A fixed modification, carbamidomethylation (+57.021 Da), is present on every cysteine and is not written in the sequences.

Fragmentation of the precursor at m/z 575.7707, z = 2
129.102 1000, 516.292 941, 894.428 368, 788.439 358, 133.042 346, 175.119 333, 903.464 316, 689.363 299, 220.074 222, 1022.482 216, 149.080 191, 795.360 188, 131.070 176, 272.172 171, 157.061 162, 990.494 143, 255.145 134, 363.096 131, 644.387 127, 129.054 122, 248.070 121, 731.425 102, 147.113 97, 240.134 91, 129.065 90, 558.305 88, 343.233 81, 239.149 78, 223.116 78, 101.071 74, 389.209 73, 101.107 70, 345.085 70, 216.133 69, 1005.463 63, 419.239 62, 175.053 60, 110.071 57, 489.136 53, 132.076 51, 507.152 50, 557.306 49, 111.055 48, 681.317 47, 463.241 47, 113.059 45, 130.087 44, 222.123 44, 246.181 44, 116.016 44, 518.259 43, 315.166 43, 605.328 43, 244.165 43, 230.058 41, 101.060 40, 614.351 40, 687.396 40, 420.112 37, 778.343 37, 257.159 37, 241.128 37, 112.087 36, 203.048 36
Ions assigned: 101.107 (Imm-K), 112.087 (Imm-R-17), 133.042 (a1), 175.119 (y1), 216.133 (SK internal), 220.074 (a2), 230.058 (b2-18), 248.070 (b2), 255.145 (y2-17), 272.172 (y2), 345.085 (b3-18), 363.096 (b3), 419.239 (y3), 420.112 (b4), 489.136 (b5-18), 507.152 (b5), 516.292 (y4), 644.387 (y5), 731.425 (y6), 788.439 (y7), 903.464 (y8), 990.494 (y9)
Peptide: CSDGSKPFPR, 99%
Elemental formula: C48H75N15O16S; Theoretical neutral mass: 1149.5237 Da; Mass error: +2.7 ppm; Organism: Homo sapiens; Residues the ladder does not order: none

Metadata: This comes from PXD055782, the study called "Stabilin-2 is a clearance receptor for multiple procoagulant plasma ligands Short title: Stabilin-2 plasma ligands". The sample was taken from Homo sapiens. Sample details: material: cultured cells incubated with human plasma; treatment: human plasma and biotin (TurboID proximity labeling); extract: streptavidin pull-down of biotinylated proteins. Protein digestion was performed with trypsin. Setup: Q Exactive, HCD.